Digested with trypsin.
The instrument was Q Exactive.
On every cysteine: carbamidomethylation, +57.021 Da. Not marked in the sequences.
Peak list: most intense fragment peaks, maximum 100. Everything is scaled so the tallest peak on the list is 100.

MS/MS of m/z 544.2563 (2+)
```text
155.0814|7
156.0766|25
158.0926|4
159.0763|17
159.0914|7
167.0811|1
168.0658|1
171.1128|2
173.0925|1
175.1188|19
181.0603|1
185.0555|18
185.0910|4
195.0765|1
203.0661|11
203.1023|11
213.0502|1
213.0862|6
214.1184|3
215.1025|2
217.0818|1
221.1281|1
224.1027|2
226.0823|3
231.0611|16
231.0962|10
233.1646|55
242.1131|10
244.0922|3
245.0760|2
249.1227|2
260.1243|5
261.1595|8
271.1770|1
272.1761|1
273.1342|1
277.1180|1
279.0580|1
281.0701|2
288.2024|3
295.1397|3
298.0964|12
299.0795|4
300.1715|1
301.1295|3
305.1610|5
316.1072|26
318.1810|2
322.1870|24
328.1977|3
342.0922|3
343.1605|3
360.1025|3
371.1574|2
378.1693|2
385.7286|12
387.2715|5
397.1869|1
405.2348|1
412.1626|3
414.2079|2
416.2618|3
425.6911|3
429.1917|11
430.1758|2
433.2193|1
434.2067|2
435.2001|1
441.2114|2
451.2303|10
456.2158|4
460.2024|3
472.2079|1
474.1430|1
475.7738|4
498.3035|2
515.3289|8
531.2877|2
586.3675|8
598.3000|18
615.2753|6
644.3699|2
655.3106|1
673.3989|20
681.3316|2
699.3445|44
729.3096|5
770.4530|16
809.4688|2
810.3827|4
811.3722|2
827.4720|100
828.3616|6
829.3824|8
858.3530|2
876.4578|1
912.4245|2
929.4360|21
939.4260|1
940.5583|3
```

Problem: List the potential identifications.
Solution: SATETFEFR (high)

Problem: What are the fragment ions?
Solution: y5 at 699.3445 | y2 at 322.1870 | y7 at 929.4360 | y1 at 175.1188 | y4 at 598.3000 | b2 at 159.0763 | b3-H2O at 242.1131 | y3 at 451.2303 | y2-NH3 at 305.1610 | b3 at 260.1243 | y6-H2O at 810.3827 | y7-H2O 2+ at 456.2158 | y1-NH3 at 158.0926 | y5-H2O at 681.3316 | y3-NH3 at 434.2067 | b4-H2O at 371.1574 | y3-H2O at 433.2193 | b5-H2O at 472.2079
Looks chimeric with: FIGPSAQVIR (2+, m/z 544.32): b2 at 261.1595 | y2 at 288.2024 | b3 at 318.1810 | y3 at 387.2715 | y4 at 515.3289 | y5 at 586.3675 | y6 at 673.3989 | y7 at 770.4530 | y8 at 827.4720 | y9 at 940.5583